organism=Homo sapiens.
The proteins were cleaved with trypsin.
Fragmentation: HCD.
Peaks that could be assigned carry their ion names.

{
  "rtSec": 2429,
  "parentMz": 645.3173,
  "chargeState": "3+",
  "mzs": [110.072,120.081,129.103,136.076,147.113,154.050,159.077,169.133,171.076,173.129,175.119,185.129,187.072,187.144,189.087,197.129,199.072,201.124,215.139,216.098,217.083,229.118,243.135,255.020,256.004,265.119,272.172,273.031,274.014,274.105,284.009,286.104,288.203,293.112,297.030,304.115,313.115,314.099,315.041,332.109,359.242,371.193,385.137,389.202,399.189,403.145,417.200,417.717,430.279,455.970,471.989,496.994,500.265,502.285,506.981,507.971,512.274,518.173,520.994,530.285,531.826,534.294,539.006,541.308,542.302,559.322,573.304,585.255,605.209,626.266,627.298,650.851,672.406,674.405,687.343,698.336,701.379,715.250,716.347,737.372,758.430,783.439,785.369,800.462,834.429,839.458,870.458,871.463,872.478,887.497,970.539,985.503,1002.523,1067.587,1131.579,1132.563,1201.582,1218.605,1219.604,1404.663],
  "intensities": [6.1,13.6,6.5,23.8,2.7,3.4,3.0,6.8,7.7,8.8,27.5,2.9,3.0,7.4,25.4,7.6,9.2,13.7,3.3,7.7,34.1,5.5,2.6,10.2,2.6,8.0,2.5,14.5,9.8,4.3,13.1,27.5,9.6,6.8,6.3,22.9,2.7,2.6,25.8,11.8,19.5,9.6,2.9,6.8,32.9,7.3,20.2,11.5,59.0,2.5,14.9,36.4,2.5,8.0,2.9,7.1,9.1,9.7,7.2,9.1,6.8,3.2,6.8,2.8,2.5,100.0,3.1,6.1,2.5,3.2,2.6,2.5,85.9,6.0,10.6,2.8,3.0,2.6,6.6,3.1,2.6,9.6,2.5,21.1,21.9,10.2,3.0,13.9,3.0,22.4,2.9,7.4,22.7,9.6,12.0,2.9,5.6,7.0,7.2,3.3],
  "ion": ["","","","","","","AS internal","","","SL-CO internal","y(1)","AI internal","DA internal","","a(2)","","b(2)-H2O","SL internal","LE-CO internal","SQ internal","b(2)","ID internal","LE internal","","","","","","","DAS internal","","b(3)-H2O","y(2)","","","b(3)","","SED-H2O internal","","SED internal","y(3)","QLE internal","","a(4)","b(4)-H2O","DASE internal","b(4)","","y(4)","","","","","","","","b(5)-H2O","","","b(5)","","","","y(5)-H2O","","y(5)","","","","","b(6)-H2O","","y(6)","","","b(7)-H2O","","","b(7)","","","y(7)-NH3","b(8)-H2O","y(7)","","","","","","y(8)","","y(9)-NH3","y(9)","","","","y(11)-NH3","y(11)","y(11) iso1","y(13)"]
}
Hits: {"SESLIDASEDSQLEAAIR": "99%"}
Mods: none
Elemental formula: C79H132N22O34
Theoretical neutral mass: 1932.9276 Da
Precursor error: +1.3 ppm
Intensity explained: 62%
Bond coverage: 14 of 17
Protein's organism: Homo sapiens
Measured neutral mass: 1932.930 Da
Order taken from the database: S1-E2, D6-A7, S8-E9